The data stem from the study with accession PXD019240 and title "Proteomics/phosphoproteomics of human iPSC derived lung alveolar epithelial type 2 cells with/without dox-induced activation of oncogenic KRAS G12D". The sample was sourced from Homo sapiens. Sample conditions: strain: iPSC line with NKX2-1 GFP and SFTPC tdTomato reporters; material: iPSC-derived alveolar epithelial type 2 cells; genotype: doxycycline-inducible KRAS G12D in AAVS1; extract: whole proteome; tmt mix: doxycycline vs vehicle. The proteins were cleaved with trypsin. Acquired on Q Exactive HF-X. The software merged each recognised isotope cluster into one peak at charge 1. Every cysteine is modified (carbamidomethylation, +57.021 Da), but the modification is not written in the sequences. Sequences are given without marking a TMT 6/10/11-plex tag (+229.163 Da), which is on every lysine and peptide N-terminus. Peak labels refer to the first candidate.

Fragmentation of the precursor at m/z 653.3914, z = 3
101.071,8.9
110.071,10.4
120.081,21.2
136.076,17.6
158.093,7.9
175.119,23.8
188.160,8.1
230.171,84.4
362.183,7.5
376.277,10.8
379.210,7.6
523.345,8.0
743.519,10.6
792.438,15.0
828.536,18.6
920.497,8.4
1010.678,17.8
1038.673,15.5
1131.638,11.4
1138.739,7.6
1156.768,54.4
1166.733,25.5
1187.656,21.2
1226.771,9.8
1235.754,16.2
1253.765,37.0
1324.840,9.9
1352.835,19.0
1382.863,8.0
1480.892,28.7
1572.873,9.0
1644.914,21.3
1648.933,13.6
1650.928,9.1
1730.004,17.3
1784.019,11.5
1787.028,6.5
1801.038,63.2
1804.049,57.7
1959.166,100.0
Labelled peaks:
175.119	y1
379.210	y3
792.438	y7
920.497	y8
1187.656	y11
828.536	b4
1038.673	b6
1166.733	b7
1253.765	b8
1352.835	b9
1480.892	b10
158.093	y1-NH3
362.183	y3-NH3
1235.754	b8-H2O
743.519	a3
1010.678	a6
1138.739	a7
1324.840	a9
101.071	imm Q
120.081	imm F
230.171	whole tag
Match: PSKGPLQSVQVFGR
Reliability: very high, 99%
Alternative assignments: none
Modifications: only the fixed ones; Molecular formula: C83[13C]8H150N22[15N]2O23; Calculated mass: 1957.1515 Da; Intensity explained: 48%; Protein: Small ribosomal subunit protein uS9 (RPS16, P62249); Observed mass: 1957.152 Da